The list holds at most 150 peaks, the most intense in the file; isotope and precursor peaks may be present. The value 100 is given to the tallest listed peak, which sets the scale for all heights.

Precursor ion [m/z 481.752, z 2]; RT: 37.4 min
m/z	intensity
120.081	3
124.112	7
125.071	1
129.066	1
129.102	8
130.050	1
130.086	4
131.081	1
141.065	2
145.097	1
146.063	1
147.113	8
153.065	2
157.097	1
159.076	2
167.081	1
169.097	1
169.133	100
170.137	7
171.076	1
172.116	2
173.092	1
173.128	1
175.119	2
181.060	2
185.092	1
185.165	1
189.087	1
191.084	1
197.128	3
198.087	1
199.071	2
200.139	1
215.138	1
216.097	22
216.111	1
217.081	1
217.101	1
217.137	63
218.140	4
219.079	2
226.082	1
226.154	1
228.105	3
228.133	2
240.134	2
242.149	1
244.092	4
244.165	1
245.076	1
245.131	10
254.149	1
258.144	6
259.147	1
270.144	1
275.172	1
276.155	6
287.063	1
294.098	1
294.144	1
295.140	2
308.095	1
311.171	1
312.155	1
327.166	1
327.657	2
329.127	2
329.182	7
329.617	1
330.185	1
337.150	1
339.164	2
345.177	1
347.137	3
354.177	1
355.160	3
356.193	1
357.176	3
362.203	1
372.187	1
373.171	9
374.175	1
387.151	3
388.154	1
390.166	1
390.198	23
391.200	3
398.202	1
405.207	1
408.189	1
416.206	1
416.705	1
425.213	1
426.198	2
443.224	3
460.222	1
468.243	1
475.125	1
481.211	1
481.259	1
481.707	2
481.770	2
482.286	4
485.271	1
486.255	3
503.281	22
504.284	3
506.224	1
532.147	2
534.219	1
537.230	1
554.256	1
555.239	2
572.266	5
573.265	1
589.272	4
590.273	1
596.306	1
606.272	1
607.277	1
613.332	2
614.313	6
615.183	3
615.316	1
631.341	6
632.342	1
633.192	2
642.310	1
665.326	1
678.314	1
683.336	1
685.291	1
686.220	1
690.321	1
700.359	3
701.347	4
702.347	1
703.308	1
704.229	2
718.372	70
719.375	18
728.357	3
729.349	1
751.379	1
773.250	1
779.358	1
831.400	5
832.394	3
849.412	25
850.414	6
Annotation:
129.102  y1-H2O
130.086  y1-NH3
147.113  y1
191.084  int MS-CO
198.087  int SQ-H2O
200.139  int LN-CO
216.097  int SQ
217.101  int SQ isotope
217.137  a2
218.140  a2 isotope
219.079  int MS
226.082  int NE-H2O
228.133  int LN
242.149  int QL
244.092  int NE
245.131  b2
258.144  y2-H2O
259.147  y2-H2O isotope
276.155  y2
311.171  int SQL-H2O
329.127  int MSQ-H2O
329.182  int SQL
330.185  int SQL isotope
339.164  int LNE-H2O
347.137  int MSQ
356.193  int QLN
357.176  int LNE
372.187  y3-H2O
373.171  y3-NH3
374.175  y3-NH3 isotope
390.198  y3
391.200  y3 isotope
416.206  y7-H2O++
416.705  y7-H2O++ isotope
425.213  y7++
443.224  int SQLN
460.222  b4
485.271  y4-H2O
486.255  y4-NH3
503.281  y4
504.284  y4 isotope
613.332  y5-H2O
614.313  y5-NH3
615.316  y5-NH3 isotope
631.341  y5
632.342  y5 isotope
700.359  y6-H2O
701.347  y6-NH3
702.347  y6-NH3 isotope
718.372  y6
719.375  y6 isotope
831.400  y7-H2O
849.412  y7
850.414  y7 isotope
Peptide matches:
  LMSQLNEK (99%)
Mods: none
Molecular formula: C40H71N11O14S
Theoretical neutral mass: 961.4903 Da
Cleavages seen: 7 of 7
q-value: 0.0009

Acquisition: The sample derives from Marchantia polymorpha. The peptides result from digestion with trypsin. The peptide ions were fragmented by HCD; the mass spectrometer was Orbitrap Exploris 480.